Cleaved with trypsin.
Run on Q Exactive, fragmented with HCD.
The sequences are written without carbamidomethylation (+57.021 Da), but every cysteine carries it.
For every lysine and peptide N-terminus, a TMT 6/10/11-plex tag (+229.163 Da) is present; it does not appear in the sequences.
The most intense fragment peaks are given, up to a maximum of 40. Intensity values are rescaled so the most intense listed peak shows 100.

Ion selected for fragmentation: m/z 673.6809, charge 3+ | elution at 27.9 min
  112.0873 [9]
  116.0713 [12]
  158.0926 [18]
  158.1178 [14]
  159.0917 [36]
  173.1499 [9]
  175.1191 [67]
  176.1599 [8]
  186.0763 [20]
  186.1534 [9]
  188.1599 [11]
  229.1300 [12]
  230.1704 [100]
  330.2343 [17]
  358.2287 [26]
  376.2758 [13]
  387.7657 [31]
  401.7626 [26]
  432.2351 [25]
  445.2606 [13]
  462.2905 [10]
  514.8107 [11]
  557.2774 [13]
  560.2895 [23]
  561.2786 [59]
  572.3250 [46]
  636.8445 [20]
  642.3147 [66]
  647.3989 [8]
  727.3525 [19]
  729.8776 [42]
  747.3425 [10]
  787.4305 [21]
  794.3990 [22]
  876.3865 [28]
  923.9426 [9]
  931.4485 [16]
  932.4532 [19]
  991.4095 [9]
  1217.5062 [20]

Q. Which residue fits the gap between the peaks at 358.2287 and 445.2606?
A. The gap is 87.0319, which matches serine (S), residue mass 87.0320.

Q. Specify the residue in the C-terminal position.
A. Arginine, i.e. R.

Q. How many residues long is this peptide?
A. It contains 13 residues.

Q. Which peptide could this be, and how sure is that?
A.
  QSKPEDEADEWAR - near certain, 99%

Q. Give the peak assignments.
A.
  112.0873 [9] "immonium R-NH3"
  116.0713 [12] "n/a"
  158.0926 [18] "y1-NH3"
  158.1178 [14] "n/a"
  159.0917 [36] "immonium W"
  173.1499 [9] "n/a"
  175.1191 [67] "y1"
  176.1599 [8] "n/a"
  186.0763 [20] "n/a"
  186.1534 [9] "n/a"
  188.1599 [11] "n/a"
  229.1300 [12] "y2-NH3"
  230.1704 [100] "cleaved tag"
  330.2343 [17] "a1"
  358.2287 [26] "b1"
  376.2758 [13] "n/a"
  387.7657 [31] "n/a"
  401.7626 [26] "b3 2+"
  432.2351 [25] "y3"
  445.2606 [13] "b2"
  462.2905 [10] "n/a"
  514.8107 [11] "b5 2+"
  557.2774 [13] "n/a"
  560.2895 [23] "n/a"
  561.2786 [59] "y4"
  572.3250 [46] "b6 2+"
  636.8445 [20] "b7 2+"
  642.3147 [66] "n/a"
  647.3989 [8] "n/a"
  727.3525 [19] "n/a"
  729.8776 [42] "b9 2+"
  747.3425 [10] "y6"
  787.4305 [21] "n/a"
  794.3990 [22] "b10 2+"
  876.3865 [28] "y7"
  923.9426 [9] "n/a"
  931.4485 [16] "n/a"
  932.4532 [19] "n/a"
  991.4095 [9] "y8"
  1217.5062 [20] "y10"

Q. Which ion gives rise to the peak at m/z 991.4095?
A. Ion: y8. m/z: 991.4095. Corresponds to the last 8 residues (DEADEWAR), charge 1+.

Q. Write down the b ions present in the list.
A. b1, b2, b3, b5, b6, b7, b9 and b10.